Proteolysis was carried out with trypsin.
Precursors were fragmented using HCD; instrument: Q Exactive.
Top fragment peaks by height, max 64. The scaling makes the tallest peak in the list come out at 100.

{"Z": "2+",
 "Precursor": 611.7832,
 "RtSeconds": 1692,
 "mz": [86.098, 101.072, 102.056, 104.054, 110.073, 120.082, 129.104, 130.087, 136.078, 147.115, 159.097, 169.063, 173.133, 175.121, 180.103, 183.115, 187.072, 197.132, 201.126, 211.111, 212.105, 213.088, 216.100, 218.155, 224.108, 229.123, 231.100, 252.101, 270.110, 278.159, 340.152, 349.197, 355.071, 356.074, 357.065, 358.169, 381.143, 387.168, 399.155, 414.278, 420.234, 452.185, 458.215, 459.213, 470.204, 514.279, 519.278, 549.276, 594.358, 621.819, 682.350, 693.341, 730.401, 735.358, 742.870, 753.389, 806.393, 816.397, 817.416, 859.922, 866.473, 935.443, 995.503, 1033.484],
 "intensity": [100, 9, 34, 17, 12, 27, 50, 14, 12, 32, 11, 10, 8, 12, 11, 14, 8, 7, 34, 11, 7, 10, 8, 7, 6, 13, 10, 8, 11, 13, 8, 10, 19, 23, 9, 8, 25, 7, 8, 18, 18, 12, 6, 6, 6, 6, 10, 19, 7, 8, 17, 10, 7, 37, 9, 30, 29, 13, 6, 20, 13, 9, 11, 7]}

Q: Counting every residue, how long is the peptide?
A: Peptide length = 11 residues.

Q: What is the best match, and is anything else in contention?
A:
  EGTEAWEAAMK [0.99]

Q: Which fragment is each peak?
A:
129.104	y1-H2O
735.358	y6
102.056	a1
147.115	y1
806.393	y7
549.276	y5
420.234	y4
104.054	imm M
130.087	y1-NH3
278.159	y2
270.110	b3-H2O
349.197	y3
169.063	b2-H2O
935.443	y8
399.155	b4-H2O
187.072	b2
387.168	internal-EAW
459.213	y8-H2O 2+

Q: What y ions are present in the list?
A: y1, y2, y3, y4, y5, y6, y7 and y8.

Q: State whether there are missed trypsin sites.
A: Zero missed sites.

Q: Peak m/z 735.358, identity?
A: The identity of the m/z 735.358 peak is y6: the last 6 residues (WEAAMK), charge 1+.